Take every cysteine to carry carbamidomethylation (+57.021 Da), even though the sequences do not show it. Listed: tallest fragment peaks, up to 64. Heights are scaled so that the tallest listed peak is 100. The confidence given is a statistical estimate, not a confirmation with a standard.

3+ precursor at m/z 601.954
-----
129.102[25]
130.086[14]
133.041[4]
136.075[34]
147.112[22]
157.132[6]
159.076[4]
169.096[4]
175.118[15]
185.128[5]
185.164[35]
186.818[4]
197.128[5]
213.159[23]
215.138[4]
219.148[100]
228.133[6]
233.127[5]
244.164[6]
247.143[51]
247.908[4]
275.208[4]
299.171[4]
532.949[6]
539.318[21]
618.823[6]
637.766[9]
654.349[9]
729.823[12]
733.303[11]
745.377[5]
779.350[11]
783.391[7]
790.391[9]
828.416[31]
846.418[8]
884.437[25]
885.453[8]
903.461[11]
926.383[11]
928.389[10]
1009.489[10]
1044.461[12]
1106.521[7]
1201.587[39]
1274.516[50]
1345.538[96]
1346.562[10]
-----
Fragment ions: 129.10 y1-H2O, 130.09 y1-NH3, 133.04 immonium C(cam), 136.08 immonium Y, 147.11 y1, 157.13 internal LA-CO, 185.13 internal LA, 185.16 internal VL-CO, 213.16 internal VL, 219.15 a2, 247.14 b2, 275.21 y2, 539.32 y4, 637.77 y10(2+), 654.35 y5, 729.82 y12(2+), 779.35 y13(2+), 783.39 y6, 884.44 y7, 1044.46 y8, 1274.52 y10, 1345.54 y11
Candidates, best first:
- FVVLADDCTEDTYKK (confidence 0.98)
PTMs: only the fixed ones
Elemental formula: C79H122N18O28S
Calculated mass: 1802.8397 Da
Share of listed intensity explained: 70%
Bonds covered: 11 of 14
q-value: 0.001
Order not shown by the fragments: F1-V2, T12-Y13

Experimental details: The sample material stems from Paramecium tetraurelia. The protein sample was treated with trypsin for digestion. Mass spectrometer: timsTOF Pro 2.